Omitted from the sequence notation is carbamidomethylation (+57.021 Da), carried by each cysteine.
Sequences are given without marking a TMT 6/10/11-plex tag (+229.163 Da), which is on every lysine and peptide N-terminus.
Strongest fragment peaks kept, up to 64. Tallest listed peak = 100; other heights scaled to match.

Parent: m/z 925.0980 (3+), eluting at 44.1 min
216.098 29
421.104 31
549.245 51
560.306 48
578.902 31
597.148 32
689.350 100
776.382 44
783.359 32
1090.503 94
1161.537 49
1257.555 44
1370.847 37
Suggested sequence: MAQESQADALELNLSCPHGMGER 90%
PTMs: only the fixed ones
Chemical formula: C110[13C]4H186N33[15N]O40S3
Monoisotopic mass: 2772.2832 Da
Precursor error: -4.0 ppm
Share of listed intensity explained: 79%
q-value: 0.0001
Protein match: Dihydropyrimidine dehydrogenase [NADP(+)] (dpyd, Q6NYG8)
Observed mass: 2772.272 Da
Residues the ladder does not order: M1-Q3, Q6-D8, L10-L12, N13-C16, P17-H18, G19-R23
Peak assignments:
ion	m/z
y5	549.245
y7	783.359
y11	1257.555
b3	560.306
b4	689.350
b5	776.382
b8	1090.503
b9	1161.537
int SQ	216.098

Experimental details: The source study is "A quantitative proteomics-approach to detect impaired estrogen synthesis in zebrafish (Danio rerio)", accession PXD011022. In terms of species, the sample is from Danio rerio. The sample: material: liver; time: 21 days exposure. Digested with trypsin. The instrument was Q Exactive.